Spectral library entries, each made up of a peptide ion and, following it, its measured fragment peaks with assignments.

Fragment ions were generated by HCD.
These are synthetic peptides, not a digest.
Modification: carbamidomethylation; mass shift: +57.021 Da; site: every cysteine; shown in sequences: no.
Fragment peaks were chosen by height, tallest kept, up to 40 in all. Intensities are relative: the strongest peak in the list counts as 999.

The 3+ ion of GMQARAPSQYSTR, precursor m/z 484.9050
[632.823]=999 <y11^2>
[568.794]=450 <y10^2>
[161.074]=177 <a2>
[624.312]=162 <y11-NH3^2>
[113.071]=118
[526.262]=118 <y4>
[189.069]=115 <b2>
[422.218]=115 <y11^3>
[416.214]=114
[479.235]=74 <parent-NH3^3>
[533.275]=74 <y9^2>
[478.903]=73 <parent-H2O^3>
[623.819]=61 <y11-H2O^2>
[363.199]=59 <y3>
[465.897]=51 <y12^3>
[317.128]=44 <b3>
[615.302]=42 <b6>
[464.227]=33 <b9^2>
[455.222]=33 <y8^2>
[654.320]=32 <y5>
[419.707]=29 <y7^2>
[560.284]=27 <y10-NH3^2>
[478.578]=23
[263.634]=22 <y4^2>
[476.239]=21
[410.540]=20
[741.352]=20 <y6>
[559.788]=20 <y10-H2O^2>
[619.803]=20
[136.076]=18 <immonium Y>
[473.224]=17
[129.103]=17
[475.698]=15
[460.223]=15
[384.237]=14
[478.238]=14
[611.340]=13
[463.237]=13
[475.253]=13
[668.350]=13
Estimated confidence: 99%

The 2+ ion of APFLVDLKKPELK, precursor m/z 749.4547
[740.854]=999
[740.453]=270 <parent-H2O^2>
[740.951]=270 <parent-H2O^2 isotope>
[970.592]=160 <y8>
[685.404]=147
[1069.659]=132 <y9>
[486.291]=115 <y4>
[713.936]=106 <y12^2>
[720.890]=105
[429.250]=105 <b4>
[742.484]=101 <y6>
[614.387]=98 <y5>
[565.262]=95
[676.402]=93 <b12^2>
[686.346]=89
[528.315]=88 <b5>
[665.411]=82 <y11^2>
[316.166]=80 <b3>
[1238.718]=79 <b11>
[643.345]=78 <b6>
[855.568]=77 <y7>
[129.102]=75 <y1-H2O>
[709.361]=74
[260.196]=72 <y2>
[1026.535]=69
[739.868]=66
[664.341]=65
[591.875]=63 <y10^2>
[756.428]=55 <b7>
[1012.625]=55 <b9>
[401.255]=46 <a4>
[955.500]=45
[711.884]=43
[544.221]=42
[1329.810]=40 <y11>
[717.905]=39
[1183.744]=39
[147.415]=38
[808.427]=34
[175.119]=34
Estimated confidence: 99%